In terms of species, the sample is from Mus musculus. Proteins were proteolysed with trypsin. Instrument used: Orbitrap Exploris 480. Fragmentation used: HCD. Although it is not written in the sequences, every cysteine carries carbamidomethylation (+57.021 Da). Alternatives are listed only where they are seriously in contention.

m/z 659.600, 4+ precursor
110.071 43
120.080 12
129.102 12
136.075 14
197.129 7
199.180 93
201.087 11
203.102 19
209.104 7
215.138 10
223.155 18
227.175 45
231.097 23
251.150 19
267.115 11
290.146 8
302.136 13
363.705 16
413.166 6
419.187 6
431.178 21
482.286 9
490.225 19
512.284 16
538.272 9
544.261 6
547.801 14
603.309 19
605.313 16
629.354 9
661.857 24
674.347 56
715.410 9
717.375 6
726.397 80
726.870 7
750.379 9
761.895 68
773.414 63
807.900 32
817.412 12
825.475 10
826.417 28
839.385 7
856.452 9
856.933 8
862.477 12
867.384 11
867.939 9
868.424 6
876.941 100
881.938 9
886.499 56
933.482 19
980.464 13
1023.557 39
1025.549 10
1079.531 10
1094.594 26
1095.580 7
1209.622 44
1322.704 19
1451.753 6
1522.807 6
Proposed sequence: HISCPLLILHAEDDPVVPFHLGR
Reliability: 0.90
Modifications: only the fixed ones
Molecular formula: C120H187N33O32S
Calculated mass: 2634.3741 Da
Share of listed intensity explained: 20%
Cleavages seen: 8 of 22
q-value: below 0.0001
Protein match: Lysophosphatidylserine lipase ABHD12 (Abhd12, Q99LR1)
Residues: 320-342
Taxon: Mus musculus
Neutral mass: 2634.371 Da
Fragment annotation: [(110.071, "imm H"), (120.080, "imm F"), (223.155, "a2"), (251.150, "b2"), (363.705, "y6²⁺"), (482.286, "y4"), (629.354, "y5"), (717.375, "y13-H2O²⁺"), (726.397, "y6"), (750.379, "b13²⁺"), (807.900, "b14²⁺"), (825.475, "y7"), (1451.753, "y13")]
Likely interfering peptide: ILTEAEIDAHLVALAERD (3+, m/z 660.35): b2 227.175, y2 290.146, y3 419.187, y4 490.225, y5 603.309, y6 674.347, y7 773.414, y8 886.499, y9 1023.557, y10 1094.594, y11 1209.622, y12 1322.704